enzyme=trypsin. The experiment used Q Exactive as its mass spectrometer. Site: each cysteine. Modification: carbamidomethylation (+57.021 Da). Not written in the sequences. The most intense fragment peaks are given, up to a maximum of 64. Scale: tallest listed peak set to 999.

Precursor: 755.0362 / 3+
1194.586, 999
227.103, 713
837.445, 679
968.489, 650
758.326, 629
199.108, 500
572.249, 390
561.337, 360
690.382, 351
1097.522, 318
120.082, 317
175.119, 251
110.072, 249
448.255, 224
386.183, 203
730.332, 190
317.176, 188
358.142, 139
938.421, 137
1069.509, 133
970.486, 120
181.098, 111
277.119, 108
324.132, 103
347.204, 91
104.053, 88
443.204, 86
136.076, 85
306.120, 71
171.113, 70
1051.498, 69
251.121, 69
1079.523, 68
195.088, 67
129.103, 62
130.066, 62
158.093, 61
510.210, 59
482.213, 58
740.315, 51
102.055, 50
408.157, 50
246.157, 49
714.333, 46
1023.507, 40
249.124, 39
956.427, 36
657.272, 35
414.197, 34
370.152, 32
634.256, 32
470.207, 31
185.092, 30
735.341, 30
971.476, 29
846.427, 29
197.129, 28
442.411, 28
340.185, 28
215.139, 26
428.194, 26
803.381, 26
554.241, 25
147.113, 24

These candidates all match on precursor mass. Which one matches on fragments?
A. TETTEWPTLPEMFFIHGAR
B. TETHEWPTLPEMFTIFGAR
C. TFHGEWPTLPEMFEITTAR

Final answer: C, TFHGEWPTLPEMFEITTAR.

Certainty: high
What each peak is: 1194.586 = y10, 227.103 = internal PE, 837.445 = y7, 968.489 = y8, 758.326 = b6, 199.108 = internal PT, 572.249 = b5, 561.337 = y5, 690.382 = y6, 1097.522 = y9, 120.082 = imm(F), 175.119 = y1, 110.072 = imm(H), 448.255 = y4, 386.183 = b3, 730.332 = a6, 358.142 = internal PEM, 938.421 = b8-H2O, 1069.509 = b9, 181.098 = internal PT-H2O, 277.119 = internal FE, 324.132 = internal HGE, 347.204 = y3, 104.053 = imm(M), 443.204 = b4, 306.120 = internal HGE-H2O, 171.113 = internal PT-CO, 1051.498 = b9-H2O, 1079.523 = y9-H2O, 195.088 = internal HG, 158.093 = y1-NH3, 510.210 = internal HGEW, 740.315 = b6-H2O, 102.055 = imm(E), 408.157 = internal EMF, 246.157 = y2, 249.124 = b2, 956.427 = b8, 634.256 = internal PEMFE, 470.207 = internal GEWP, 846.427 = y14^2+, 197.129 = internal TL-H2O, 340.185 = internal LPE, 215.139 = internal TL, 428.194 = b7^2+, 554.241 = b5-H2O